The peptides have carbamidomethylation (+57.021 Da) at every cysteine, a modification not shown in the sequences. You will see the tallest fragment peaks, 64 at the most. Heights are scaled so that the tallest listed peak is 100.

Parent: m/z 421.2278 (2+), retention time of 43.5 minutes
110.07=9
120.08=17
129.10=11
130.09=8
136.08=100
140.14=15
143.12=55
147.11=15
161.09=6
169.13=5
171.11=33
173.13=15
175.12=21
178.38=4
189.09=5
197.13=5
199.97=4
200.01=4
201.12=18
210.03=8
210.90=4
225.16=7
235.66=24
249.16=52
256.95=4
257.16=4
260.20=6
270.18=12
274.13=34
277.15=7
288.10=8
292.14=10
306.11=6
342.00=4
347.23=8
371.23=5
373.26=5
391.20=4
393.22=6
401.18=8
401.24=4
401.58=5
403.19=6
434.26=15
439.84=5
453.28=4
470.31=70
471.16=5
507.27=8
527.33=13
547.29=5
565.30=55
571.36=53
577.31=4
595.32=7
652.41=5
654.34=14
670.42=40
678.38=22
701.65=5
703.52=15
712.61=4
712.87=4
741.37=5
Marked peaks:
- y1 +K, 147.11
- y2 +I, 260.20
- y3 +S, 347.23
- y4 +S, 434.26
- y5 +M, 565.30
- y6 +L, 678.38
- b2 +YL, 277.15
- y1-H2O, 129.10
- y1-NH3, 130.09
- y5-H2O, 547.29
- a2, 249.16
- internal MSS-H2O, 288.10
- internal MSS, 306.11
- Y immonium, 136.08
Suggested sequence: YLMSSIK 99%
PTMs: none
Formula: C38H64N8O11S
Precursor error: -0.6 ppm
Matched intensity: 34%
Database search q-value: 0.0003
Protein match: Manganese/iron superoxide dismutase, C-terminal (A0A0F7SGF9)
Species: Phaffia rhodozyma
Order not shown by the fragments: none

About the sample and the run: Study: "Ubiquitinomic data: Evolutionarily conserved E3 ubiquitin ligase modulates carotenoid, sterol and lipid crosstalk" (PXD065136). Sample source (organism): Phaffia rhodozyma. Sample details: strain: CBS 6938; material: cells; time: 12 h culture; extract: K-ε-GG ubiquitin remnant peptide enrichment. The proteins underwent trypsin digestion. How were the spectra acquired? On Q Exactive HF-X, using HCD.